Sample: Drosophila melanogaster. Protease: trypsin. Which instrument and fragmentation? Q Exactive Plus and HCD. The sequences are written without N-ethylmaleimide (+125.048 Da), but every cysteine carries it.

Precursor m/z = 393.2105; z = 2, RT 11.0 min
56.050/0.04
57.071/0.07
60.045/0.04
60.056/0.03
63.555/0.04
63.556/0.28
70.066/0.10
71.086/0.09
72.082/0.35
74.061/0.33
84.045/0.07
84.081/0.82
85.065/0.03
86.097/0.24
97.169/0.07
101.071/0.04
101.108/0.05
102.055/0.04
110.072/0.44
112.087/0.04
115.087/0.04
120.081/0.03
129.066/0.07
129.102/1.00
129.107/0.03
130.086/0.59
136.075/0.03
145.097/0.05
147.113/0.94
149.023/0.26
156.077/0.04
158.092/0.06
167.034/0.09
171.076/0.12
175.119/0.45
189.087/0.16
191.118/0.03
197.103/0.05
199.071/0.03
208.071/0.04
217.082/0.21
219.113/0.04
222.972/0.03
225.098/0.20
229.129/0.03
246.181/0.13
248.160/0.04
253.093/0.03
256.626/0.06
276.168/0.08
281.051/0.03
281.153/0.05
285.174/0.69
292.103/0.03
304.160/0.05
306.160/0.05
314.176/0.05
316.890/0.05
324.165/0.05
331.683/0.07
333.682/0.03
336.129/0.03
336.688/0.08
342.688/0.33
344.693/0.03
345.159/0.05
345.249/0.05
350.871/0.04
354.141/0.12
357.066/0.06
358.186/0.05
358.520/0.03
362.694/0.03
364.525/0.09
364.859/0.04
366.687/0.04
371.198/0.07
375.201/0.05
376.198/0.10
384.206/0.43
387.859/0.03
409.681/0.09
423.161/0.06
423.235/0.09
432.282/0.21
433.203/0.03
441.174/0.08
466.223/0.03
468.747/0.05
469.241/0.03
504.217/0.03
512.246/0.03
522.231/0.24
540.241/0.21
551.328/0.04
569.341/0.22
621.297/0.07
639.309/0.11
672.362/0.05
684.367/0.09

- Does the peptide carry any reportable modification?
  No, none.

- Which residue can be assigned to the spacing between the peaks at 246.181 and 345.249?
  A gap of 99.068 fits valine (V), residue mass 99.068.

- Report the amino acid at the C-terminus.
  K = lysine.

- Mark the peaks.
  60.045 is imm S; 72.082 is imm V; 74.061 is a1; 84.081 is imm K-17; 101.108 is imm K; 110.072 is imm H; 129.102 is y1-18; 130.086 is y1-17; 147.113 is y1; 189.087 is a2; 197.103 is internal HS-28; 199.071 is b2-18; 217.082 is b2; 225.098 is internal HS; 246.181 is y2; 253.093 is internal DH; 276.168 is y5-18^2; 285.174 is y5^2; 324.165 is internal HSV; 333.682 is y6-18^2; 336.129 is b3-18; 342.688 is y6^2; 345.249 is y3; 354.141 is b3; 384.206 is precursor-18^2; 423.161 is b4-18; 423.235 is internal HSVV; 432.282 is y4; 441.174 is b4; 512.246 is a5; 522.231 is b5-18; 540.241 is b5; 551.328 is y5-18; 569.341 is y5; 621.297 is b6-18; 639.309 is b6; 684.367 is y6

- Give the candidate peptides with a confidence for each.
  TDHSVVK 99%

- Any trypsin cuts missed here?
  The peptide contains none.

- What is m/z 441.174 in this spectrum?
  m/z: 441.174 | Ion: b4 | Description: the first 4 residues (TDHS), charge 1+